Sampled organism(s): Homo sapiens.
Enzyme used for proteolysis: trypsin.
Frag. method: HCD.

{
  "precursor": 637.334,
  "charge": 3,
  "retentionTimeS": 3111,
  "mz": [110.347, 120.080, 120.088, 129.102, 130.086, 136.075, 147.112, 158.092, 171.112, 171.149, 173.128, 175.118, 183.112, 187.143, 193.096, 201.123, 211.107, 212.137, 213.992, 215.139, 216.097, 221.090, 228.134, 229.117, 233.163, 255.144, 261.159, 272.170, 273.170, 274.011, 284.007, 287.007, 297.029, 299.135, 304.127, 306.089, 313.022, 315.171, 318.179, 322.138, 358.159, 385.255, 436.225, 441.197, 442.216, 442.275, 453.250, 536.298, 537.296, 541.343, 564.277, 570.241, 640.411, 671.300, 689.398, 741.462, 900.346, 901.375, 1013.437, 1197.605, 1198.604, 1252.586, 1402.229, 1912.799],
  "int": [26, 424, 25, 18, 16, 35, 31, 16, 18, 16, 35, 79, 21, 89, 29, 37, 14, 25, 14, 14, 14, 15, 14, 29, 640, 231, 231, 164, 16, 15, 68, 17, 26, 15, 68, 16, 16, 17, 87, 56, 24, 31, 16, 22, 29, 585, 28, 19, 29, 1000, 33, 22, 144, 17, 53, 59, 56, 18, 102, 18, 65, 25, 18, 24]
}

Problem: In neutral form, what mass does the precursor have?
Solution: Taking the proton mass 1.00728 off the m/z and then multiplying by 3 gives 1908.980 Da.

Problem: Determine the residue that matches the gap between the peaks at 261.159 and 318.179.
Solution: The match is glycine (G): gap 57.020, residue mass 57.021.

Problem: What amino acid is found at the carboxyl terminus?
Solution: Arginine, symbol R.

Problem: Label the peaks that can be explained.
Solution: immonium F 120.080, immonium Y 136.075, y1-NH3 158.092, int. IG 171.112, int. TV-CO 173.128, y1 175.118, int. TV-H2O 183.112, int. TL-CO 187.143, int. GY-CO 193.096, int. TV 201.123, int. TL 215.139, int. TN 216.097, int. GY 221.090, a2 233.163, y2-NH3 255.144, b2 261.159, y2 272.170, int. GYT-H2O 304.127, b3 318.179, int. GYT 322.138, y3 385.255, y4 442.275, y5 541.343, b5-H2O 564.277, y6 640.411, y7 741.462, y12-NH3 1198.604, b12-H2O 1252.586

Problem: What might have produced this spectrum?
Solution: FIGYTLGSDTNTVVGLPR
Estimated probability: 0.99